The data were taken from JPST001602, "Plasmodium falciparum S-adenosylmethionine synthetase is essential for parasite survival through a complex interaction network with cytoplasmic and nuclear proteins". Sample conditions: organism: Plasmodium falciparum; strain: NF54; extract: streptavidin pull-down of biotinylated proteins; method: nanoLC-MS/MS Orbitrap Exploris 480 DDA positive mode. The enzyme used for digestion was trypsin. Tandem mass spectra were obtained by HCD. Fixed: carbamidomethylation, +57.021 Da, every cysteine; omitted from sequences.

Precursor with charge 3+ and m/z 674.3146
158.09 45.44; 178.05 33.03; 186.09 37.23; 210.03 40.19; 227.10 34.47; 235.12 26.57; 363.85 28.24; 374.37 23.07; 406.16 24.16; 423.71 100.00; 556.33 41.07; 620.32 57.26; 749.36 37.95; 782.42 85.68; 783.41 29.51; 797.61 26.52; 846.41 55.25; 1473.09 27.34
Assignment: NADNKELTSSDPEGQIM[Oxidation]R - low, 60%
Observed mass: 2019.922 Da
Fragment assignments:
- 158.09: a2
- 186.09: b2
- 227.10: internal-PE
- 423.71: y7^2+
- 620.32: y5
- 749.36: y6
- 782.42: y7-64
- 846.41: y7